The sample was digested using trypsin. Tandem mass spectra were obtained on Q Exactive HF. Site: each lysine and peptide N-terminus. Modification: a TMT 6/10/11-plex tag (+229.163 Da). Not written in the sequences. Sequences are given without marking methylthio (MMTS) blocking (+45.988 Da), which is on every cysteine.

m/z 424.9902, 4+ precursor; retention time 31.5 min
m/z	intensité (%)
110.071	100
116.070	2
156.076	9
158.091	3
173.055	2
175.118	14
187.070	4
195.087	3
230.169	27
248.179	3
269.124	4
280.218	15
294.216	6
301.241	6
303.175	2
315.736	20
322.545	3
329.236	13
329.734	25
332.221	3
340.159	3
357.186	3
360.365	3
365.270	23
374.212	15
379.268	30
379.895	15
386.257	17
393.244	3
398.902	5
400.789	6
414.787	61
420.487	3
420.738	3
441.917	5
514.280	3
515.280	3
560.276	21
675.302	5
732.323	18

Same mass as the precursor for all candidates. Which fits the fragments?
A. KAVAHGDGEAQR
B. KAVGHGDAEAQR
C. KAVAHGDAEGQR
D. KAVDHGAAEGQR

A

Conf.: 99%
Peak labels: 110.071: imm H, 158.091: y1-NH3+, 173.055: int GD, 175.118: y1+, 187.070: int GE, 195.087: int HG, 230.169: tag ion, 294.216: b1++, 303.175: y2+, 322.545: b5+++, 329.734: b2++, 357.186: y3-NH3+, 374.212: y3+, 379.268: b3++, 379.895: b7+++, 398.902: b8+++, 414.787: b4++, 420.487: prec-H2O++++, 420.738: prec-NH3++++, 441.917: b9+++, 560.276: y5+, 675.302: y6+, 732.323: y7+